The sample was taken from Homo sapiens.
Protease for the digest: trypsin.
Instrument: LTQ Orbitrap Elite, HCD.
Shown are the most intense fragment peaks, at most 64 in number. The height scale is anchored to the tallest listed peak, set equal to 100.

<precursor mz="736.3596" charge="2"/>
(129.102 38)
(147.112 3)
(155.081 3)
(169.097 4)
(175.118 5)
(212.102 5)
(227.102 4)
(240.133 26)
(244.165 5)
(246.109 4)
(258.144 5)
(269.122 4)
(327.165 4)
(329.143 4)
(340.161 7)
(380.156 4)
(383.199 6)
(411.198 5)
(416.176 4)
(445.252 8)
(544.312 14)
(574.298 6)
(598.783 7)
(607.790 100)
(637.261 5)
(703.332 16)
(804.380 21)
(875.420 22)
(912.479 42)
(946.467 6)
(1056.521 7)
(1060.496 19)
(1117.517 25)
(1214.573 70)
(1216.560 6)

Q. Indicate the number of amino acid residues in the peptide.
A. The peptide has 15 residues.

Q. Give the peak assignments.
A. y1 (175.118) | y4 (445.252) | y5 (574.298) | y6 (703.332) | y7 (804.380) | y8 (875.420) | y9 (946.467) | y11 (1060.496) | y12 (1117.517) | y13 (1214.573) | y13^2 (607.790) | b2 (258.144) | y13-H2O^2 (598.783) | b2-H2O (240.133) | internal-PG (155.081) | internal-PGG (212.102) | internal-EP (227.102) | internal-PGGG (269.122) | internal-PGGGA (340.161) | internal-PGGGAA (411.198)

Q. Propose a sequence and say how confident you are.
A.
1) KEPGGGAATEEGVNR (confidence 99%)

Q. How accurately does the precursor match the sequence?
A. A theoretical m/z of 736.3604 puts the error at -1.1 ppm.

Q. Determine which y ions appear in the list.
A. y1, y4, y5, y6, y7, y8, y9, y11, y12 and y13.